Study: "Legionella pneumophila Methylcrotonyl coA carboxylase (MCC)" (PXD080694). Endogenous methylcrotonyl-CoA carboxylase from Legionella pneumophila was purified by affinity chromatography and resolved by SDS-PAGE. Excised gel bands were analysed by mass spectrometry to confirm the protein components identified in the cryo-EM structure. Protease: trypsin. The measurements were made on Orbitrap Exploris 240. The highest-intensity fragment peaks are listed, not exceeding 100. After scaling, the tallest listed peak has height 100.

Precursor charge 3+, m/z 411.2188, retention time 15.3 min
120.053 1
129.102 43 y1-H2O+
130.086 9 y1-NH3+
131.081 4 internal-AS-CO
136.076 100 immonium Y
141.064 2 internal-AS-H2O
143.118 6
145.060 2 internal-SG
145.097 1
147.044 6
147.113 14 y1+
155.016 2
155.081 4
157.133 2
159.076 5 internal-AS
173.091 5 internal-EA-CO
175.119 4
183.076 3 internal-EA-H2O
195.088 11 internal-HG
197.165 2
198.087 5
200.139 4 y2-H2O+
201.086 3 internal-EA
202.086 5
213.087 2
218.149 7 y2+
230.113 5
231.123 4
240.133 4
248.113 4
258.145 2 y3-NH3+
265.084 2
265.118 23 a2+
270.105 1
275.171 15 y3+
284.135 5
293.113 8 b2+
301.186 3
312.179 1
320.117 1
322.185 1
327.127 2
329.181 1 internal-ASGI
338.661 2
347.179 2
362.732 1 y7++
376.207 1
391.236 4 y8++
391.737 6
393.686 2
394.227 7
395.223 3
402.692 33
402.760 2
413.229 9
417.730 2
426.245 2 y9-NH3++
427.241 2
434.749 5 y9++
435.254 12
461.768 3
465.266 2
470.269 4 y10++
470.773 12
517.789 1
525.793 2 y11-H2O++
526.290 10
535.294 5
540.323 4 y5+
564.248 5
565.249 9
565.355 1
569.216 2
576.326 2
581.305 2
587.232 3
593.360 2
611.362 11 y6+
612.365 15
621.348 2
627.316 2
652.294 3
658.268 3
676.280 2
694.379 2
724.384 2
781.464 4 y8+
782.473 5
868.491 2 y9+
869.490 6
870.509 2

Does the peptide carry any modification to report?
Nope.

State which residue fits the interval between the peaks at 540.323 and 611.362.
Difference 71.039, in line with alanine (A) (residue mass 71.037).

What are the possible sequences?
YEASGIAKHGAK (very strong, 99%)